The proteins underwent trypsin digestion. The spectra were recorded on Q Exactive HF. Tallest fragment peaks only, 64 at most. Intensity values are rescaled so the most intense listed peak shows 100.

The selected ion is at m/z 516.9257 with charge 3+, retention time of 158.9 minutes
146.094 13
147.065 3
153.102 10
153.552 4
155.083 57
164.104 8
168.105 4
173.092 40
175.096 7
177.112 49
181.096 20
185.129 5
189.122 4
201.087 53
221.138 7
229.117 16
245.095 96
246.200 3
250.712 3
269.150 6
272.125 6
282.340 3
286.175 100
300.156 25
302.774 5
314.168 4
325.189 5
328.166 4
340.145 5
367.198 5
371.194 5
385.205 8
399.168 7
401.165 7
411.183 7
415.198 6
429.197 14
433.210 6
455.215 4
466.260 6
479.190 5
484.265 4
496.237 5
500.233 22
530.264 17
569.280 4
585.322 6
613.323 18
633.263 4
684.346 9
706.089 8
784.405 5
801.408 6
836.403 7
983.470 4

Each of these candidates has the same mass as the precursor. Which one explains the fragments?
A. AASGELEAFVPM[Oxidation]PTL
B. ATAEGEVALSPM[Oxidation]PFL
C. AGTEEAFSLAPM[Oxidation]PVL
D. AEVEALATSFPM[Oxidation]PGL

D - AEVEALATSFPM[Oxidation]PGL. A count of matched b and y ions gives 0 for A, 1 for B, 0 for C and 10 for D.

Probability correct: 99%
Annotation:
173.092: a2
185.129: internal AL
189.122: y2
201.087: b2
229.117: internal EV
245.095: internal PM[Oxidation]
286.175: y3
300.156: b3
314.168: internal EAL
385.205: internal EALA
399.168: internal PM[Oxidation]PG
411.183: b4-H2O
415.198: y4-H2O
429.197: b4
433.210: y4
500.233: b5
530.264: y5
585.322: a6
613.323: b6
684.346: b7
801.408: y8-CH4SO